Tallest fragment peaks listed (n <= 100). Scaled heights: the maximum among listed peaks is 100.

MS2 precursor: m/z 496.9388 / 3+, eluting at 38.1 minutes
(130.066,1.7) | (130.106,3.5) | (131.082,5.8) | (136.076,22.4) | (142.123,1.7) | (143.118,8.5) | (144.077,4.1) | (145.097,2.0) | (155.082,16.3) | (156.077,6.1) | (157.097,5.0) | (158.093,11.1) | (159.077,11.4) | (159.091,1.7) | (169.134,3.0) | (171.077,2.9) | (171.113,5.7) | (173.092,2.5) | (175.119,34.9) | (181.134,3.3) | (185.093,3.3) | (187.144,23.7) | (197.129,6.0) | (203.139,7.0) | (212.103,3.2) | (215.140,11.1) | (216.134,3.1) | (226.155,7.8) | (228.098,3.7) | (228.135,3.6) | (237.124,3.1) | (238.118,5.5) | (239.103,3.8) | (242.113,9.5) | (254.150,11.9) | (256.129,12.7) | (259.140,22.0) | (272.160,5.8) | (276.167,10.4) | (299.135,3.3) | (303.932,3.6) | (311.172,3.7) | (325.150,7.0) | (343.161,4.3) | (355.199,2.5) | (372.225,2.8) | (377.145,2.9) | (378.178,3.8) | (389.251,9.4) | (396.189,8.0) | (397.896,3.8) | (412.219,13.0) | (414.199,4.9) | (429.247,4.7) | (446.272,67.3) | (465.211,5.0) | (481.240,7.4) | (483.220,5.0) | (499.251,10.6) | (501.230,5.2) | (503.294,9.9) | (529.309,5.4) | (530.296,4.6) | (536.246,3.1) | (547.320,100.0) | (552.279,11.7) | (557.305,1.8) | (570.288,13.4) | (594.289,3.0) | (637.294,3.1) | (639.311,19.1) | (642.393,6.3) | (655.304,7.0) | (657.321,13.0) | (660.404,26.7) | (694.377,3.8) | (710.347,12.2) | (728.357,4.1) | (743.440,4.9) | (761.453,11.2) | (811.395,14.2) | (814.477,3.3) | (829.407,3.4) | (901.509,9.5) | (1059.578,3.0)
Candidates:
* [Carbamidomethyl]-VPGTSASATLTGLTR (prob. 0.90)
Modifications: carbamidomethylation on the N-terminus; Calculated monoisotopic mass: 1487.7944 Da; Precursor mass error: +0.1 ppm; Bond coverage: 14 of 14; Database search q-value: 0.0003; Protein: Fibronectin (FN1, Q28377); Taxon: Equus caballus; Neutral mass: 1487.795 Da
Peak identities: y1 175.12, y2 276.17, y3 389.25, y4 446.27, y5 547.32, y6 660.40, y7 761.45, b1 157.10, b2 254.15, b3 311.17, b4 412.22, b5 499.25, b6 570.29, b7 657.32, b8 728.36, b9 829.41, y1-NH3 158.09, y2-NH3 259.14, y3-NH3 372.23, y4-NH3 429.25, y5-H2O 529.31, y5-NH3 530.30, y6-H2O 642.39, y7-H2O 743.44, y8-H2O 814.48, y9-H2O 901.51, y11-H2O 1059.58, b5-H2O 481.24, b6-H2O 552.28, b7-H2O 639.31, b8-H2O 710.35, b9-H2O 811.40, a2 226.16, internal-GT-CO 131.08, internal-GL-CO 143.12, internal-AT-CO 145.10, internal-PG 155.08, internal-GT 159.08, internal-GL 171.11, internal-AT 173.09, internal-TL-CO 187.14, internal-TL-H2O 197.13, internal-TL 215.14, internal-PGT-H2O 238.12, internal-PGT 256.13, internal-LTG 272.16, internal-PGTS 343.16, internal-PGTSA 414.20, internal-PGTSAS 501.23

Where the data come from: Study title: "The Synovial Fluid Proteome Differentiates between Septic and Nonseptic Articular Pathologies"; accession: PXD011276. The origin of the sample is Equus caballus. Sample details: material: synovial fluid; health: healthy; collection: post mortem, abattoir; extract: ProteoMiner low-abundance protein enrichment, on-bead tryptic digest. Enzymatic digestion was performed using trypsin. The instrument in this experiment was Q Exactive.